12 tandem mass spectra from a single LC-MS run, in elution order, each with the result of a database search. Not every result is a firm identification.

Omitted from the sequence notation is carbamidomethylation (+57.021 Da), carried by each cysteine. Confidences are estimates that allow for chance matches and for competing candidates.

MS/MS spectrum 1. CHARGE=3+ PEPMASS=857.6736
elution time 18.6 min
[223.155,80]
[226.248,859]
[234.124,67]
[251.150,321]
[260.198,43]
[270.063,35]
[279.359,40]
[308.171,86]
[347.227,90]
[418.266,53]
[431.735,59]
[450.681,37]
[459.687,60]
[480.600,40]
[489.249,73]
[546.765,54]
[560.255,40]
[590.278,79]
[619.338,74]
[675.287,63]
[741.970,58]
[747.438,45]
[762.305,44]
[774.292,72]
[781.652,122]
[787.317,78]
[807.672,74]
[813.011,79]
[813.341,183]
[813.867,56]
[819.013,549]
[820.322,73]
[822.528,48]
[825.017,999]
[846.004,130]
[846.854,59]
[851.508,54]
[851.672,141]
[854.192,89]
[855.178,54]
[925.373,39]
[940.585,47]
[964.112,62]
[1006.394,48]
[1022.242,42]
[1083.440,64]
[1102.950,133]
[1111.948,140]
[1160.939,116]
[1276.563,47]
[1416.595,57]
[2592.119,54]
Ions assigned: 223.155 a2, 251.150 b2, 260.198 y2, 308.171 b3, 347.227 y3, 418.266 y4, 431.735 y8²⁺, 459.687 b9-H3PO4²⁺, 489.249 y9²⁺, 546.765 y10²⁺, 560.255 b5, 590.278 y11²⁺, 619.338 y6, 675.287 b6, 747.438 y7, 762.305 b7, 774.292 y22³⁺, 825.017 prec-H3PO4³⁺, 851.672 prec-H2O³⁺, 1006.394 y19²⁺, 1083.440 y21-H3PO4²⁺, 1111.948 y22-H3PO4²⁺, 1160.939 y22²⁺, 1276.563 y12-H2O
Assignment: IHGHDDSSS(+79.97)SSSDSDDDKNSASLK
ID confidence: doubtful, 30%
Also possible: IHGHDDSS(+79.97)SSSSDSDDDKNSASLK [doubtful, 20%]; IHGHDDSSSSSS(+79.97)DSDDDKNSASLK [doubtful, 15%]; IHGHDDS(+79.97)SSSSSDSDDDKNSASLK [doubtful, 10%]; another sequence or form [doubtful, 25%]
Same sequence; the site is what is uncertain.

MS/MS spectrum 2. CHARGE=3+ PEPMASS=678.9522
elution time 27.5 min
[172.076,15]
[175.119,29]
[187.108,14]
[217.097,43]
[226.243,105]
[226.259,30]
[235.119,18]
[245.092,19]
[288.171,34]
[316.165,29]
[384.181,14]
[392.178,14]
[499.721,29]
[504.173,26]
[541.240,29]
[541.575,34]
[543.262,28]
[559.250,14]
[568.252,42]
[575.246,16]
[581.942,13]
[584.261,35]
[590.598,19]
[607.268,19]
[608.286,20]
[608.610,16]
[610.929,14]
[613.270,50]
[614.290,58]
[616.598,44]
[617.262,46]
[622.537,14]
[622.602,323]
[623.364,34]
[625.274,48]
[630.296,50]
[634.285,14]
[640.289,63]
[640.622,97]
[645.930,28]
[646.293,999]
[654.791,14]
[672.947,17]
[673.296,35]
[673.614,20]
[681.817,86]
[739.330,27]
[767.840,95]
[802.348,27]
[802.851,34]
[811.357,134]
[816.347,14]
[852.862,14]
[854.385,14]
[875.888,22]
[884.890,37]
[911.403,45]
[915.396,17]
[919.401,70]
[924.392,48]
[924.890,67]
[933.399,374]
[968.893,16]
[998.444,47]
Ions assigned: 175.119 y1, 316.165 b3-H3PO4, 384.181 y7²⁺, 499.721 y10²⁺, 541.240 y16³⁺, 541.575 y16³⁺ 13C, 543.262 y5, 559.250 y11-H2O²⁺, 568.252 y11²⁺, 575.246 b6-H3PO4, 613.270 y6-NH3, 625.274 y12²⁺, 630.296 y6, 645.930 y18³⁺, 646.293 prec-H3PO4³⁺, 672.947 prec-H2O³⁺, 681.817 y13²⁺, 739.330 y14²⁺, 767.840 y15²⁺, 802.348 y16-H2O²⁺, 802.851 y16-NH3²⁺, 811.357 y16²⁺, 854.385 y8, 875.888 y17-H2O²⁺, 884.890 y17²⁺, 911.403 y9, 919.401 y18-H3PO4²⁺, 998.444 y10
Assignment: VS(+79.97)FSGDLNHSGSHSGSHSR
ID confidence: tentative, 50%
Also possible: VSFS(+79.97)GDLNHSGSHSGSHSR [tentative, 45%]
Same sequence; the site is what is uncertain.

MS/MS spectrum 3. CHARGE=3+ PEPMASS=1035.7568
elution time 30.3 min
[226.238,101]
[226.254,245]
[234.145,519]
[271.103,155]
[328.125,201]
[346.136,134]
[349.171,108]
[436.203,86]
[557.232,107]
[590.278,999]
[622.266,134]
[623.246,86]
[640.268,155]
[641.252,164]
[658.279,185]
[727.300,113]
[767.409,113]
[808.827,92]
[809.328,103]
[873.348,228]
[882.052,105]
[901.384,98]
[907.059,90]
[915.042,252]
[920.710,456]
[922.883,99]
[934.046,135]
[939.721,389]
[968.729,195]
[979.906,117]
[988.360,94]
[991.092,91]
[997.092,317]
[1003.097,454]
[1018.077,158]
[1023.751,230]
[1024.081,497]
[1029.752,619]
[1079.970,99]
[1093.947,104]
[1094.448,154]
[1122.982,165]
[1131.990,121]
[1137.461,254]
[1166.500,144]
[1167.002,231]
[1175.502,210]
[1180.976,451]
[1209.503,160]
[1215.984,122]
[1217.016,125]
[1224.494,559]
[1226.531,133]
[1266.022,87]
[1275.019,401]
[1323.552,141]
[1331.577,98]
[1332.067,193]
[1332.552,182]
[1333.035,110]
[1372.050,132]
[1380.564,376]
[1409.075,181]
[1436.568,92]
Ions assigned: 234.145 y2, 271.103 b4-H2O, 328.125 b5-H2O, 346.136 b5, 349.171 y3, 436.203 y4, 557.232 b7, 590.278 y6, 622.266 y12²⁺, 640.268 b8-H2O, 641.252 b8-NH3, 658.279 b8, 727.300 b9-H2O, 808.827 y15²⁺, 809.328 y15²⁺ 13C, 873.348 y16²⁺, 922.883 y17²⁺, 968.729 y28³⁺, 979.906 y18²⁺, 988.360 y10, 1003.097 prec-H3PO4³⁺, 1029.752 prec-H2O³⁺, 1093.947 y20²⁺, 1094.448 y20²⁺ 13C, 1131.990 y22-H3PO4²⁺, 1137.461 y21²⁺, 1175.502 y23-H3PO4²⁺, 1180.976 y22²⁺, 1209.503 b25-H3PO4²⁺, 1215.984 y23-NH3²⁺, 1224.494 y23²⁺, 1266.022 y24-H2O²⁺, 1275.019 y24²⁺, 1331.577 y26-H3PO4²⁺, 1372.050 y26-NH3²⁺, 1380.564 y26²⁺, 1409.075 y27²⁺, 1436.568 b29²⁺
Assignment: GGSSGPNTSSSNNNVEEEDRVGSSS(+79.97)PGSDSK
ID confidence: leaning, 65%
Also possible: GGSSGPNTSSSNNNVEEEDRVGS(+79.97)SSPGSDSK [doubtful, 15%]; GGSSGPNTSSSNNNVEEEDRVGSS(+79.97)SPGSDSK [doubtful, 15%]
Same sequence; the site is what is uncertain.

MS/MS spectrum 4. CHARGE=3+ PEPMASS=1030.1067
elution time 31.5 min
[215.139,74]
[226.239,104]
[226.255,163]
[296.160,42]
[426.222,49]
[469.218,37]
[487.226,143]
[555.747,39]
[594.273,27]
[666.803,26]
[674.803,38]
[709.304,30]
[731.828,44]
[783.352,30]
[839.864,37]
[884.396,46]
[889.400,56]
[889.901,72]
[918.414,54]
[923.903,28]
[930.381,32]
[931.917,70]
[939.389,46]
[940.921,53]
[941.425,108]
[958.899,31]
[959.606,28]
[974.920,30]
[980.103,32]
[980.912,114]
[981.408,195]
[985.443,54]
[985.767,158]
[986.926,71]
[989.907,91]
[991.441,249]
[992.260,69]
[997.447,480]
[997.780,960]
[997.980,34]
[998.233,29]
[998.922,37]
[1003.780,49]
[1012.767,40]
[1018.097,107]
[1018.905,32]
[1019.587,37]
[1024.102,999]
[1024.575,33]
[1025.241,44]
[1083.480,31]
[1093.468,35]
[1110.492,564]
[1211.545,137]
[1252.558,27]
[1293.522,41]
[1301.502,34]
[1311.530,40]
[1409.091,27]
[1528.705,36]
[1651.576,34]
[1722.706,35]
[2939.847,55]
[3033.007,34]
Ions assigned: 426.222 y3, 469.218 b4-H2O, 487.226 b4, 555.747 y9²⁺, 674.803 y11²⁺, 731.828 y12²⁺, 783.352 y6, 839.864 y14²⁺, 884.396 y7, 889.400 y15²⁺, 889.901 y15²⁺ 13C, 930.381 b17-H2O²⁺, 939.389 b17²⁺, 940.921 b18-H3PO4²⁺, 941.425 b18-H3PO4²⁺ 13C, 980.912 b18-H2O²⁺, 981.408 b18-NH3²⁺, 989.907 b18²⁺, 997.447 prec-H3PO4³⁺, 997.780 prec-H3PO4³⁺ 13C, 1024.102 prec-H2O³⁺, 1083.480 y19²⁺, 1093.468 y9-NH3, 1110.492 y9, 1211.545 y10, 1252.558 y23-H3PO4²⁺, 1293.522 b12-H2O, 1311.530 b12, 1528.705 b15-H3PO4, 1722.706 b16-H2O
Assignment: ENSRPS(+79.97)TASVSDVSENHTPETNNEHNR
ID confidence: tentative, 60%
Also possible: ENSRPST(+79.97)ASVSDVSENHTPETNNEHNR [doubtful, 20%]; another sequence or form [doubtful, 20%]
Same sequence; the site is what is uncertain.

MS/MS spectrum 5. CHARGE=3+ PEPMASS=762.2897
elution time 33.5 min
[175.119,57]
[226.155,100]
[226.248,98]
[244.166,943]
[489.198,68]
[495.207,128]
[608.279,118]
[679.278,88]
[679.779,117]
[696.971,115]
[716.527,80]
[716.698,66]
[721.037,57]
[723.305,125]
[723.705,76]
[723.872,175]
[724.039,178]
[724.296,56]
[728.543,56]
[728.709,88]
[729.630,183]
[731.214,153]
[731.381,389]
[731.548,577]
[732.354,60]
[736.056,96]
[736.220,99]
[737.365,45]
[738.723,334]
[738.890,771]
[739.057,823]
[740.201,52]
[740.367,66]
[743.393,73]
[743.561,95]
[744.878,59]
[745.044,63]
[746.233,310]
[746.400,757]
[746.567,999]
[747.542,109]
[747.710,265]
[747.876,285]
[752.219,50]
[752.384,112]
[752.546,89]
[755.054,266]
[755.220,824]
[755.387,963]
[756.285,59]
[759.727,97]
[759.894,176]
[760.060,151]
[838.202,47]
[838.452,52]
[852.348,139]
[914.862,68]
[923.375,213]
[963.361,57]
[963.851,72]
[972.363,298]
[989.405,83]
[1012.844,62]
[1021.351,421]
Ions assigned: 226.155 y2-H2O, 244.166 y2, 729.630 prec-H3PO4³⁺, 732.354 y6, 756.285 prec-H2O³⁺, 914.862 b15-H3PO4²⁺, 963.851 b15²⁺, 972.363 b16-H3PO4²⁺, 1012.844 b16-NH3²⁺, 1021.351 b16²⁺
Assignment: DTEKDTEDRES(+79.97)S(+79.97)PEFDPK
ID confidence: doubtful, 25%
Also possible: DT(+79.97)EKDTEDRESS(+79.97)PEFDPK [doubtful, 20%]; DTEKDT(+79.97)EDRESS(+79.97)PEFDPK [doubtful, 5%]; DT(+79.97)EKDTEDRES(+79.97)SPEFDPK [doubtful, 5%]; another sequence or form [tentative, 45%]
Same sequence; the site is what is uncertain.

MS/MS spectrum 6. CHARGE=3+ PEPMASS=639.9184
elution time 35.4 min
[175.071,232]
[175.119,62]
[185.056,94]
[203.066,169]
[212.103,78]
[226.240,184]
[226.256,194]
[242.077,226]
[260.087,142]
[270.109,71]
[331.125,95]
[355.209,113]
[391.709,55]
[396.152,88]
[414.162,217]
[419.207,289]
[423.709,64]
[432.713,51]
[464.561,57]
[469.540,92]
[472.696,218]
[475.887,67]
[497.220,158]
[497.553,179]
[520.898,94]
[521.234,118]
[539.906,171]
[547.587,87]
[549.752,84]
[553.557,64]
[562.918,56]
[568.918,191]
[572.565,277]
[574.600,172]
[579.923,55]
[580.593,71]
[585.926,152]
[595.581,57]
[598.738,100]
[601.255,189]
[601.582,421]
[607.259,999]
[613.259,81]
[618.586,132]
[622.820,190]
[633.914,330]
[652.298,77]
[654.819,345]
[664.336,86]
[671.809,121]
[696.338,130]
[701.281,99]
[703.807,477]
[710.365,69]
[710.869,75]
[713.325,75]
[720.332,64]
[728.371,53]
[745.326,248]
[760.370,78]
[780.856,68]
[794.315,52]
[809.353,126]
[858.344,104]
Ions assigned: 175.071 a2, 175.119 y1, 185.056 b2-H2O, 203.066 b2, 242.077 b3-H2O, 260.087 b3, 331.125 b4, 355.209 y3-CH4SO, 414.162 b5-H3PO4, 419.207 y3, 423.709 y7-H3PO4²⁺, 472.696 y7²⁺, 549.752 y9-H3PO4²⁺, 553.557 y13³⁺, 572.565 y14³⁺, 598.738 y9²⁺, 607.259 prec-H3PO4³⁺, 618.586 prec-CH4SO³⁺, 633.914 prec-H2O³⁺, 654.819 y11-H3PO4²⁺, 671.809 y11-CH4SO²⁺, 701.281 b13-H3PO4²⁺, 703.807 y11²⁺, 745.326 y12-H3PO4²⁺, 794.315 y12²⁺, 809.353 y14-H3PO4²⁺, 858.344 y14²⁺
Assignment: DSGAT(+79.97)PIHDGMRT(+79.97)PM(+15.99)R
ID confidence: fairly confident, 95%
Elemental formula: C70H118N24O31P2S2
Protein match: Putative transcription elongation factor SPT5 homolog 1 (At4g08350, Q9STN3)
Protein positions: 796-811

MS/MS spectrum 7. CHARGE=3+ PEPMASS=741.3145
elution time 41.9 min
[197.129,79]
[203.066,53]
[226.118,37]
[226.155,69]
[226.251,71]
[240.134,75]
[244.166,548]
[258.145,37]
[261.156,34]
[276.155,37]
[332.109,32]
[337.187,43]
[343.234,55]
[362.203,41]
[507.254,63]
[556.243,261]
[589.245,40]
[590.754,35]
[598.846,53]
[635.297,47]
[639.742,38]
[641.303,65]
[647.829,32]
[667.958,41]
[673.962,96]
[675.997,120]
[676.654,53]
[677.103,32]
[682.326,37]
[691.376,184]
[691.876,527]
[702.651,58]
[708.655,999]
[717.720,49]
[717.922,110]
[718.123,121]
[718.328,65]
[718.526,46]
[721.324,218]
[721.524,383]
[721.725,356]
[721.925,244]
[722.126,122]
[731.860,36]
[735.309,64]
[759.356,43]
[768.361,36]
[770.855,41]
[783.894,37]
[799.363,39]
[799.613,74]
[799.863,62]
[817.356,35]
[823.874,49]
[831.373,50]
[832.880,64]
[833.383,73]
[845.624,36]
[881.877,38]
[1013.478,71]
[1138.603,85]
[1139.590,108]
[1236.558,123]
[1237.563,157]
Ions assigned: 203.066 b2, 261.156 y2, 332.109 b3, 362.203 y3, 507.254 y9-H3PO4²⁺, 556.243 y9²⁺, 589.245 b5, 590.754 y10-H3PO4²⁺, 639.742 y10²⁺, 673.962 y16³⁺, 708.655 prec-H3PO4³⁺, 735.309 prec-H2O³⁺, 768.361 y13-H3PO4²⁺, 831.373 b7, 832.880 y14-H3PO4²⁺, 833.383 y14-H3PO4²⁺ 13C, 1013.478 b9-H3PO4
Assignment: SDEKEEILS(+79.97)PRS(+79.97)AEETNK
ID confidence: fairly confident, 95%
Also possible: SDEKEEILS(+79.97)PRSAEET(+79.97)NK [doubtful, 5%]
Same sequence; the site is what is uncertain.
Elemental formula: C84H142N24O42P2

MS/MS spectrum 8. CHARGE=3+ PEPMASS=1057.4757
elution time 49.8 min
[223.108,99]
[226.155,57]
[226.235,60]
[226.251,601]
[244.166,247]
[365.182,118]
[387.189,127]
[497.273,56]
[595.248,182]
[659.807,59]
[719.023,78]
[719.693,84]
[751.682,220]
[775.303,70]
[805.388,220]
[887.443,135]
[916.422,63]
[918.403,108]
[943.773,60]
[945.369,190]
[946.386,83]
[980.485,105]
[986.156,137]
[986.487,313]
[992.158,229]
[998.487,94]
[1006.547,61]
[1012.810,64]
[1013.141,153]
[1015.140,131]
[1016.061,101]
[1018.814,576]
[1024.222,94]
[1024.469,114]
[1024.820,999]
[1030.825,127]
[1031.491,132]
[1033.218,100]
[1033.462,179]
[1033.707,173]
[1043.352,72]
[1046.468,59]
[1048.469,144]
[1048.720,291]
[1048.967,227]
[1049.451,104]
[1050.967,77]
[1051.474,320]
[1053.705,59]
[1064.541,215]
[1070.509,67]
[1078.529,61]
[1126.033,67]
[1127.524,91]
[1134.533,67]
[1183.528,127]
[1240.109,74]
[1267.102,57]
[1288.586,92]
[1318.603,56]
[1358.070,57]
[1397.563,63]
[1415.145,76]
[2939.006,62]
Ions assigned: 223.108 a2, 226.155 y2-H2O, 244.166 y2, 497.273 y5-H3PO4, 595.248 y5, 659.807 y11-NH3²⁺, 775.303 b7, 805.388 y7, 887.443 y15²⁺, 916.422 y8-NH3, 918.403 b16²⁺, 945.369 b9-H3PO4, 1024.820 prec-H3PO4³⁺, 1043.352 b9, 1050.967 b18²⁺, 1051.474 prec-H2O³⁺, 1064.541 y18²⁺, 1070.509 y9, 1134.533 b20-H3PO4²⁺, 1183.528 b20²⁺, 1267.102 y21²⁺, 1288.586 b22²⁺, 1318.603 y11-NH3, 1397.563 b12, 1415.145 b25-H3PO4²⁺
Assignment: SYNGTDHST(+79.97)PTRPIIDQHHQPLPSS(+79.97)PK
ID confidence: tentative, 50%
Also possible: SYNGTDHS(+79.97)TPTRPIIDQHHQPLPSS(+79.97)PK [doubtful, 30%]; another sequence or form [doubtful, 20%]
Same sequence; the site is what is uncertain.

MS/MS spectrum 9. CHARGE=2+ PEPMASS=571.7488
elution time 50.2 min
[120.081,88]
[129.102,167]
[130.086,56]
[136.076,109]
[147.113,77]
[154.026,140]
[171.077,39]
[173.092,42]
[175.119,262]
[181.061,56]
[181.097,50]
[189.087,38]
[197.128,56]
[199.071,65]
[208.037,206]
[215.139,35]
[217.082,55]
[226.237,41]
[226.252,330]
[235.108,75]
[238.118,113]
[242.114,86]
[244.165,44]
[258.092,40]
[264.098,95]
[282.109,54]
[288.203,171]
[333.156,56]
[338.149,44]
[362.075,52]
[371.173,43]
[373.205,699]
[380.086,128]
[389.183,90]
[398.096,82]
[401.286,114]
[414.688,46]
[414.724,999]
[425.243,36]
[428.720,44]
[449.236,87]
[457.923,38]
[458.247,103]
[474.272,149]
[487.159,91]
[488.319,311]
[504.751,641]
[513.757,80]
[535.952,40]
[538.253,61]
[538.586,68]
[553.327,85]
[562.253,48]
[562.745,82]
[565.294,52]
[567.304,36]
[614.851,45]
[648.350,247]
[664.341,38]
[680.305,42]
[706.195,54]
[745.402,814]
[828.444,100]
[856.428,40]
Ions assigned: 175.119 y1, 189.087 a2, 199.071 b2-H2O, 217.082 b2, 258.092 internal PC, 288.203 y2, 373.205 y6²⁺, 380.086 b3-H2O, 398.096 b3, 401.286 y3, 414.724 y7-H3PO4²⁺, 488.319 y4, 562.745 prec-H2O²⁺, 648.350 y5, 745.402 y6, 828.444 y7-H3PO4
Assignment: EST(+79.97)PCSLIR
ID confidence: confident, 98%
Elemental formula: C43H76N13O19PS

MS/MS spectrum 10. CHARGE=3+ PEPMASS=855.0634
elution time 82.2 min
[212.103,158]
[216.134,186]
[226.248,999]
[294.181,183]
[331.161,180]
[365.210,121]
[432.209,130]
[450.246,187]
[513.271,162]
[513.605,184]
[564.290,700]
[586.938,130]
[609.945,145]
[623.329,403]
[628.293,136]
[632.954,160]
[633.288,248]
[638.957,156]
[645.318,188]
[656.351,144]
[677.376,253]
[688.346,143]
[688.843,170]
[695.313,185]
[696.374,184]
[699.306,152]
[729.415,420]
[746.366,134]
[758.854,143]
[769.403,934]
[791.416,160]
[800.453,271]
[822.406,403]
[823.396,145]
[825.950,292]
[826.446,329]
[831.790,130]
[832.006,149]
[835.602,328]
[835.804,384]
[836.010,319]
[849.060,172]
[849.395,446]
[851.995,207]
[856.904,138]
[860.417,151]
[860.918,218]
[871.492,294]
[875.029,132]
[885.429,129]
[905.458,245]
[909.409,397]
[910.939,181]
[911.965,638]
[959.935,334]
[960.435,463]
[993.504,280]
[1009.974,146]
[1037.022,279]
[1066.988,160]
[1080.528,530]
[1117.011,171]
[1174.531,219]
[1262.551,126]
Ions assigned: 216.134 b2, 294.181 y2, 331.161 b3, 432.209 b4, 628.293 b6-NH3, 645.318 b6, 688.346 y12²⁺, 688.843 y12²⁺ 13C, 696.374 y6, 746.366 b7, 822.406 prec-H3PO4³⁺, 849.060 prec-H2O³⁺, 849.395 prec-NH3³⁺, 860.417 y16-H3PO4²⁺, 860.918 y16-H3PO4²⁺ 13C, 885.429 b17-H3PO4²⁺, 909.409 y16²⁺, 910.939 y17-H3PO4²⁺, 959.935 y17²⁺, 960.435 y17²⁺ 13C, 1117.011 y20²⁺, 1174.531 y21²⁺
Assignment: SKDTNVTPDDDVSGIRS(+79.97)PSAFFK
ID confidence: leaning, 70%
Also possible: SKDTNVTPDDDVS(+79.97)GIRSPSAFFK [doubtful, 20%]; another sequence or form [doubtful, 10%]
Same sequence; the site is what is uncertain.

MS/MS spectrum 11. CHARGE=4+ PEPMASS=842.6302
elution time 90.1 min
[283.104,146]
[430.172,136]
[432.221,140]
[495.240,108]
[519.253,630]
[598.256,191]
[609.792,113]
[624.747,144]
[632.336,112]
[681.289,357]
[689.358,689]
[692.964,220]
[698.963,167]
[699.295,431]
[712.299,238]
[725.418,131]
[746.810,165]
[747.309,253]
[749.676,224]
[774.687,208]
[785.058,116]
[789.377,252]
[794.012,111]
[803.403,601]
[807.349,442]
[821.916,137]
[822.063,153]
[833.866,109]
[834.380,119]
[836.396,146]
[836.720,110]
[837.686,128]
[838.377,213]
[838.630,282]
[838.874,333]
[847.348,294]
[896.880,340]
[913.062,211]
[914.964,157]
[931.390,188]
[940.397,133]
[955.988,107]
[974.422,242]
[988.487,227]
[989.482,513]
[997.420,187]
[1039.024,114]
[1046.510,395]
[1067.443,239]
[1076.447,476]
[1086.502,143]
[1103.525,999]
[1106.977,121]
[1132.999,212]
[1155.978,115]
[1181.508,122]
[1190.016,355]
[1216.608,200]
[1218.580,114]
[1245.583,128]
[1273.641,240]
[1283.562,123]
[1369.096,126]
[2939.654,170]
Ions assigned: 432.221 y3, 495.240 y8²⁺, 519.253 y4, 598.256 b16³⁺, 624.747 b11²⁺, 632.336 y5, 681.289 b12²⁺, 689.358 y6, 698.963 b19³⁺, 746.810 b13²⁺, 747.309 b13²⁺ 13C, 803.403 y7, 838.377 prec-NH3⁴⁺, 838.630 prec-NH3⁴⁺ 13C, 838.874 prec-NH3⁴⁺ 13C2, 847.348 b15²⁺, 896.880 b16²⁺, 931.390 b17-H2O²⁺, 940.397 b17²⁺, 989.482 y8, 997.420 b18²⁺, 1046.510 y9, 1067.443 b20-H2O²⁺, 1076.447 b20²⁺, 1086.502 y10-NH3, 1103.525 y10, 1132.999 b21²⁺, 1181.508 b23-NH3²⁺, 1190.016 b23²⁺, 1216.608 y11, 1273.641 y12
Assignment: HRSPS(+79.97)PM(+15.99)ASSNLMSNVSNTGLGGWNGLSQER
ID confidence: tentative, 40%
Also possible: HRS(+79.97)PSPM(+15.99)ASSNLMSNVSNTGLGGWNGLSQER [doubtful, 35%]; HRSPSPM(+15.99)AS(+79.97)SNLMSNVSNTGLGGWNGLSQER [doubtful, 15%]; HRSPSPM(+15.99)ASS(+79.97)NLMSNVSNTGLGGWNGLSQER [doubtful, 10%]
Same sequence; the site is what is uncertain.
Protein match: KH domain-containing protein At2g38610 (At2g38610, Q9ZVI3)
Protein positions: 81-111

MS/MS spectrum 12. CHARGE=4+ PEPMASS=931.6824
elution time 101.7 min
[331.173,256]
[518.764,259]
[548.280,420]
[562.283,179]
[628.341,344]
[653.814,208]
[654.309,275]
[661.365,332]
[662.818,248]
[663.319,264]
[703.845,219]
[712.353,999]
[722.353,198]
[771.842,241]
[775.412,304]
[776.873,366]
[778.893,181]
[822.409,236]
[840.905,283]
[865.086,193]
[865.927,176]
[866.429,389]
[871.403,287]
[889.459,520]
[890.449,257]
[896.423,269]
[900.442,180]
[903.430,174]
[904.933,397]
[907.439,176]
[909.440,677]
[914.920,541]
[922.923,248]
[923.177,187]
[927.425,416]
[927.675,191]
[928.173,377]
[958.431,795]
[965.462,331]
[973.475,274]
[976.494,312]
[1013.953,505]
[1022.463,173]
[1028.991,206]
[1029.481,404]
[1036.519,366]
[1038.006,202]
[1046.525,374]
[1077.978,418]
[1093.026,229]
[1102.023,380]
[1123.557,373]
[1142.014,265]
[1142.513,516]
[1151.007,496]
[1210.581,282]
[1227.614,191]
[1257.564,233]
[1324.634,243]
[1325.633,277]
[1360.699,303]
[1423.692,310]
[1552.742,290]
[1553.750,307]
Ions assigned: 331.173 b3, 518.764 b9²⁺, 548.280 y5, 562.283 b10²⁺, 628.341 b6, 653.814 b12-H2O²⁺, 654.309 b12-NH3²⁺, 661.365 y6, 662.818 b12²⁺, 663.319 b12²⁺ 13C, 703.845 b13-NH3²⁺, 712.353 b13²⁺, 722.353 y13-H3PO4²⁺, 775.412 b7, 776.873 b14²⁺, 778.893 y14-H3PO4²⁺, 822.409 y15-H3PO4²⁺, 840.905 b15²⁺, 865.927 y16-H3PO4²⁺, 871.403 y15²⁺, 889.459 b8, 896.423 b16-NH3²⁺, 904.933 b16²⁺, 909.440 y17-H3PO4²⁺, 914.920 y16²⁺, 927.425 prec-NH3⁴⁺, 927.675 prec-NH3⁴⁺ 13C, 958.431 y17²⁺, 973.475 y18-H3PO4²⁺, 1013.953 y18-NH3²⁺, 1022.463 y18²⁺, 1036.519 b9, 1077.978 y19-NH3²⁺, 1102.023 y20-H3PO4²⁺, 1123.557 b10, 1142.014 y20-H2O²⁺, 1142.513 y20-NH3²⁺, 1151.007 y20²⁺, 1210.581 b11, 1227.614 y11, 1257.564 y22²⁺, 1324.634 b12, 1325.633 b12 13C, 1423.692 b13, 1552.742 b14, 1553.750 b14 13C
Assignment: SSRPSLFNFSSNVEQQSSSLS(+79.97)FSNDHLLTANSR
ID confidence: fairly confident, 90%
Also possible: SSRPSLFNFSSNVEQQSSSLSFS(+79.97)NDHLLTANSR [doubtful, 5%]
Same sequence; the site is what is uncertain.
Elemental formula: C154H240N47O59P

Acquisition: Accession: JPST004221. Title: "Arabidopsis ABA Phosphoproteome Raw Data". Sample: Arabidopsis thaliana. The peptides come from proteins digested with trypsin. Peptides were fragmented with HCD and the spectra were recorded on Q Exactive.